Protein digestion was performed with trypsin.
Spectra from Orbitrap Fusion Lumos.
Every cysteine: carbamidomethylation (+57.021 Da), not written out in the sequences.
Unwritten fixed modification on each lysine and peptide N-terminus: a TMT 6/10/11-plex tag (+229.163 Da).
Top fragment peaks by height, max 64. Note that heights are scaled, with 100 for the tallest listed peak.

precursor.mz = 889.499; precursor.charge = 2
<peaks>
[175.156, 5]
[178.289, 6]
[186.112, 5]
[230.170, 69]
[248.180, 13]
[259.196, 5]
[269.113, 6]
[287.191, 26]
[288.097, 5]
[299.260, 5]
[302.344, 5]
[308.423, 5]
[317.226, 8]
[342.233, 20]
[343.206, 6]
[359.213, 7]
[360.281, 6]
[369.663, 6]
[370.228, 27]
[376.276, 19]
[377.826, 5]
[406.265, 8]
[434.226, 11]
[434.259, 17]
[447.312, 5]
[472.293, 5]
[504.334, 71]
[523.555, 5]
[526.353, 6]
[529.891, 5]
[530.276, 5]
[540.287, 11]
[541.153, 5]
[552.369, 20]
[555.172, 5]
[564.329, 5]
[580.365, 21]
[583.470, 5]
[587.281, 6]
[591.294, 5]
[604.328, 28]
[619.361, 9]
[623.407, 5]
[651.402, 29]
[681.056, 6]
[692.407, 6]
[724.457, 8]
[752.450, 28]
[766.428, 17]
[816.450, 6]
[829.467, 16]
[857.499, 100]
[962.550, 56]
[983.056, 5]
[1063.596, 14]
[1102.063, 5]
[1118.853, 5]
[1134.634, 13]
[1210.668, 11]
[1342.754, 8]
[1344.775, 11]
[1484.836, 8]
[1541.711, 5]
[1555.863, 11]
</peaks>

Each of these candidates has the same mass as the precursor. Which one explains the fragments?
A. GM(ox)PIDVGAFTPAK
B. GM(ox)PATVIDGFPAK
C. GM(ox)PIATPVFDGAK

(C)
Looking at matched b and y ions, we get 6 for A, 5 for B and 12 for C.

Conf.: very strong, 99%
Ions assigned: 230.17: cleaved tag, 259.20: a1, 287.19: b1, 370.23: b2-CH4SO, 376.28: y1, 434.23: b2, 447.31: y2, 504.33: y3, 580.37: b4-CH4SO, 587.28: int PVFDGA, 619.36: y4, 651.40: b5-CH4SO, 752.45: b6-CH4SO, 766.43: y5, 816.45: b6, 857.50: parent-CH4SO(2+), 962.55: y7, 1063.60: y8, 1134.63: y9, 1210.67: b10-CH4SO, 1344.78: y11